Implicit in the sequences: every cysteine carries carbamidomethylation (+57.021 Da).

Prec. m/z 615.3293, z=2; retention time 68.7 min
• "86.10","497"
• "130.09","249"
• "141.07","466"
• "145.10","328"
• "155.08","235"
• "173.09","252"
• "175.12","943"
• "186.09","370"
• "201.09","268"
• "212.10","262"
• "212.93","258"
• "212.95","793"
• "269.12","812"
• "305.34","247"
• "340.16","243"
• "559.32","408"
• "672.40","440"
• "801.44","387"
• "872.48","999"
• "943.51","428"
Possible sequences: {"GGATAAELAELAR": "secure, 99%"}
Modifications: none | Precursor error: +2.3 ppm | Matched intensity: 74% | Precursor neutral mass: 1228.644 Da | Residues the ladder does not order: G1-A3, A9-A12
Annotation: 86.10 [immonium L/I], 145.10 [internal-AT-CO], 155.08 [internal-AT-H2O], 173.09 [internal-AT], 175.12 [y(1)], 186.09 [b(3)], 201.09 [internal-AE], 269.12 [b(4)-H2O], 340.16 [b(5)-H2O], 559.32 [y(5)], 672.40 [y(6)], 801.44 [y(7)], 872.48 [y(8)], 943.51 [y(9)]

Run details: The biological material was derived from Microbacterium sp. LEw-1055. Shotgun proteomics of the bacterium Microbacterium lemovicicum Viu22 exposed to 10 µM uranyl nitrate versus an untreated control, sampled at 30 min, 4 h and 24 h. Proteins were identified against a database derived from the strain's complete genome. Conditions of this sample: strain: Viu22. Proteolytic enzyme: trypsin. Acquired on Q Exactive HF.